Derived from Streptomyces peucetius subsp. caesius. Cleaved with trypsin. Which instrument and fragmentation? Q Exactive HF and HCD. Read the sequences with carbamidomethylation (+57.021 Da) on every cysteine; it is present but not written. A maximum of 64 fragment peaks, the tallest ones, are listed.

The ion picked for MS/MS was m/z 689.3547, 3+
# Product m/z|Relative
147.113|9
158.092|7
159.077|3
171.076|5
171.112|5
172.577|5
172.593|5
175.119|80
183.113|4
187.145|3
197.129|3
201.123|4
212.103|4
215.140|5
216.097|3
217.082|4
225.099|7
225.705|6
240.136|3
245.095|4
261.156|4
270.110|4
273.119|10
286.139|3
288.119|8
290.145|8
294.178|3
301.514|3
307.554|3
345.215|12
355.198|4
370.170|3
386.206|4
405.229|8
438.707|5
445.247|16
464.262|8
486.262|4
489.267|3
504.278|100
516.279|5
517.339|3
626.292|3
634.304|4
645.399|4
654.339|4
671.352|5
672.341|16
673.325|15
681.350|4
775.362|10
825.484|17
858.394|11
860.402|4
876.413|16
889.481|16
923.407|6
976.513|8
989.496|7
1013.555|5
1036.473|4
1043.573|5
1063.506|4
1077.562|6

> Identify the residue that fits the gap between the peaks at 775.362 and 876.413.
The gap is 101.051, which matches threonine (T), residue mass 101.048.

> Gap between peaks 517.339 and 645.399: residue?
The residue matching the gap of 128.060 is glutamine (Q), residue mass 128.059.

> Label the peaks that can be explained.
147.113 [y1] | 517.339 [y5] | 645.399 [y6] | 889.481 [y8] | 976.513 [y9] | 1077.562 [y10] | 445.247 [b5] | 516.279 [b6] | 775.362 [b9] | 876.413 [b10] | 438.707 [b10++] | 989.496 [b11] | 825.484 [y8-CH4SO] | 858.394 [b10-H2O] | 216.097 [internal-ASG] | 286.139 [internal-TSP]

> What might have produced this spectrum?
KSASAASGDTLTSPM[Oxidation]QGTIVK
Posterior probability: 99%